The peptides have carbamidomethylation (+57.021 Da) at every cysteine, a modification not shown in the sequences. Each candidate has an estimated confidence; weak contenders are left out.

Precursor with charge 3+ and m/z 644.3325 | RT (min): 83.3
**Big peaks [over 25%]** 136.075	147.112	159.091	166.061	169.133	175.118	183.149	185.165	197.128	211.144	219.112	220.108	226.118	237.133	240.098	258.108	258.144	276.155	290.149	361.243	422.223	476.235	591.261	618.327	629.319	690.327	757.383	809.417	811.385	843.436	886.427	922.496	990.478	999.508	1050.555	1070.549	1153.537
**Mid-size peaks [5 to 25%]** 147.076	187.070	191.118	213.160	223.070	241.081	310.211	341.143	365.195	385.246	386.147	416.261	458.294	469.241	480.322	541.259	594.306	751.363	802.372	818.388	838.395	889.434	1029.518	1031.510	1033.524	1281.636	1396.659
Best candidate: IPVPQDKYTAQVDAEEK - 99%
Modifications: none
Molecular formula: C85H135N21O30
Monoisotopic mass: 1929.9684 Da
Observed mass: 1929.976 Da
Order not fixed by the main ion series: I1-P2, P4-Q5, A14-E15
Fragment matches:
811.385 → y14++
211.144 → b2
1153.537 → y10
258.144 → y2-H2O
690.327 → y6
183.149 → a2
147.112 → y1
476.235 → y4
276.155 → y2
990.478 → y9
591.261 → y5
136.075 → Y immonium
1396.659 → y12
341.143 → int(PQD)
1281.636 → y11
818.388 → y7
802.372 → y14-H2O++
310.211 → b3
889.434 → y8
469.241 → int(PQDK)
541.259 → y14+++
Looks chimeric with: EQWPQCPTIK, charge 2, m/z 643.81; its peaks: b2 258.108, y3 361.243, y4 458.294, y5 618.327, y7 843.436, y8 1029.518

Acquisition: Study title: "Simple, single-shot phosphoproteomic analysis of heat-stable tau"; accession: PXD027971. The study covers Macaca mulatta and Rattus norvegicus. Sample details: material: dorsolateral prefrontal cortex; time: 28.6 years of age; age group: aged; extract: heat-stable fraction, total lysate (unenriched). Cleavage enzyme: trypsin. Note that the instrument was Q Exactive.